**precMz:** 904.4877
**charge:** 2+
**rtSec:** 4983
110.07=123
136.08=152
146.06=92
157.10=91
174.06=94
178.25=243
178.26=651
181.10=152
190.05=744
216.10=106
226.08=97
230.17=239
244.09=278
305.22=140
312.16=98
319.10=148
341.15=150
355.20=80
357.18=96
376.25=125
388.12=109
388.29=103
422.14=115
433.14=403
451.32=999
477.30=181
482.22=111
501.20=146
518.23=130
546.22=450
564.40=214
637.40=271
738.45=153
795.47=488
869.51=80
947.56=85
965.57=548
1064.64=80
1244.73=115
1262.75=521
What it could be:
1) [Acetyl]-M[Oxidation]ENIPTVGLGTWK[TMTpro] (confident)
PTMs: acetylation on the N-terminus, oxidation on M1 and a TMTpro tag on K13
Formula: C75[13C]7H131N17[15N]2O24S
Theoretical neutral mass: 1806.9511 Da
Explained intensity: 67%
Backbone bonds with an ion: 10 of 12
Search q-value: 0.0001
Observed mass: 1806.961 Da
Annotation: internal VG 157.10; b(1) 190.05; internal EN-CO 216.10; internal EN-H2O 226.08; internal EN 244.09; tag ion 305.22; b(2) 319.10; internal PTVG 355.20; internal ENI 357.18; b(3) 433.14; y(1) 451.32; b(4)-CH4SO 482.22; a(4) 518.23; b(4) 546.22; y(2) 637.40; y(3) 738.45; y(4) 795.47; y(6)-H2O 947.56; y(6) 965.57; y(7) 1064.64; y(9)-H2O 1244.73; y(9) 1262.75

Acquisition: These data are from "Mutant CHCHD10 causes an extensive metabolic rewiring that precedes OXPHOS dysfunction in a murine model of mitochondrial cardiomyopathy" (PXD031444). The sample comes from Mus musculus. Sample conditions: material: heart. The sample was digested using trypsin. Instrument: Orbitrap Fusion Lumos; fragmentation: HCD.